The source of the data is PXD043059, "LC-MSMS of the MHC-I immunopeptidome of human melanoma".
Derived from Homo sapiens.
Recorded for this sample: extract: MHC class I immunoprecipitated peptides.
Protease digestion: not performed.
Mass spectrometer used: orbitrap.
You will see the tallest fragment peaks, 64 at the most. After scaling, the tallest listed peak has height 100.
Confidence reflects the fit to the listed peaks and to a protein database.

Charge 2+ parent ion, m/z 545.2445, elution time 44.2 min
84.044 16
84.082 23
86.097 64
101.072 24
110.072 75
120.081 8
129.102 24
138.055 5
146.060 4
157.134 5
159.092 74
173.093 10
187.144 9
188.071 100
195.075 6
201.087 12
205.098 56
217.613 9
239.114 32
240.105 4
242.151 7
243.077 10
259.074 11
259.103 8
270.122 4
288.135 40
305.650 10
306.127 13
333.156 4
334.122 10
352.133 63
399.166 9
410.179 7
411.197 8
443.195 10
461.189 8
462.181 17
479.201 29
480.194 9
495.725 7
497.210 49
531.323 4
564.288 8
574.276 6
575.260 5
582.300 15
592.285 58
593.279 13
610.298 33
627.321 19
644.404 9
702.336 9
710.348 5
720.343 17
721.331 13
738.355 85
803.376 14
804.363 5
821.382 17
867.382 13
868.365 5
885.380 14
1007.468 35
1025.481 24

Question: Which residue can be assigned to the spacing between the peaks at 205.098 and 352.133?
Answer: The peaks are 147.035 apart, matching methionine (M) with oxidation with residue mass 147.035.

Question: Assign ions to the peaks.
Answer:
mz,ion
84.044,immonium Q-NH3
86.097,immonium L/I
101.072,immonium Q
110.072,immonium H
159.092,immonium W
205.098,y1
239.114,b2
240.105,b5-H2O^2
242.151,int IQ
259.103,int NGS
288.135,y2-CH4SO
305.650,b6^2
334.122,y2-H2O
352.133,y2
410.179,b4
443.195,b8^2
462.181,y3-H2O
479.201,b5-H2O
480.194,y3
497.210,b5
582.300,a6
592.285,b6-H2O
593.279,y4
610.298,b6
720.343,b7-H2O
721.331,b7-NH3
738.355,b7
867.382,b8-H2O
868.365,b8-NH3
885.380,b8

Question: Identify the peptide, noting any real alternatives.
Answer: HTNGSIQM(+15.99)W - almost certain, 99%

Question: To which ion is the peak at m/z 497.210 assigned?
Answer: Ion: b5. m/z: 497.210. Corresponds to the first 5 residues (HTNGS), charge 1+.

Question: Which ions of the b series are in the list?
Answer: b2, b4, b5, b6, b7 and b8.

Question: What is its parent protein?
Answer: BTB/POZ domain-containing protein KCTD3 (KCTD3, Q9Y597), residues 559 to 567.